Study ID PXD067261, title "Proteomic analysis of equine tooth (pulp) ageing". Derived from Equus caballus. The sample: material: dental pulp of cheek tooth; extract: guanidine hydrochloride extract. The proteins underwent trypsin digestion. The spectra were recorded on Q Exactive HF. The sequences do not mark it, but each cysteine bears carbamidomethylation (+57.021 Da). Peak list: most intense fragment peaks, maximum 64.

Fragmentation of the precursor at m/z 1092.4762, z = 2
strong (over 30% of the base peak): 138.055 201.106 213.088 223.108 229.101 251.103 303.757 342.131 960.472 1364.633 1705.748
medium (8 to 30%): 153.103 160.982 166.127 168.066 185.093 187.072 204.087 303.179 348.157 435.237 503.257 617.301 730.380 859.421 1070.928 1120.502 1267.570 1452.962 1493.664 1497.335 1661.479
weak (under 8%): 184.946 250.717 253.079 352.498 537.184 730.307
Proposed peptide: SYPMPDEPFCTELNAEQR (99%)
Modified residues: only the fixed ones; Elemental formula: C93H138N24O33S2; Calculated monoisotopic mass: 2182.9300 Da; Precursor error: +3.6 ppm; Share of listed intensity explained: 66%; Cleavages seen: 13 of 17; Protein match: Cytochrome c oxidase subunit 4 (COX4I2, F7DTN7); Species: Equus caballus; Neutral mass: 2182.938 Da
Fragment assignments:
* 1364.633 = y_11
* 1705.748 = y_14
* 342.131 = internal PDE
* 223.108 = a_2
* 201.106 = internal PM-CO
* 251.103 = b_2
* 213.088 = internal PD
* 960.472 = y_8
* 229.101 = internal PM
* 348.157 = b_3
* 1267.570 = y_10
* 1120.502 = y_9
* 617.301 = y_5
* 503.257 = y_4
* 303.179 = y_2
* 730.380 = y_6
* 1493.664 = y_12
* 185.093 = internal PD-CO
* 859.421 = y_7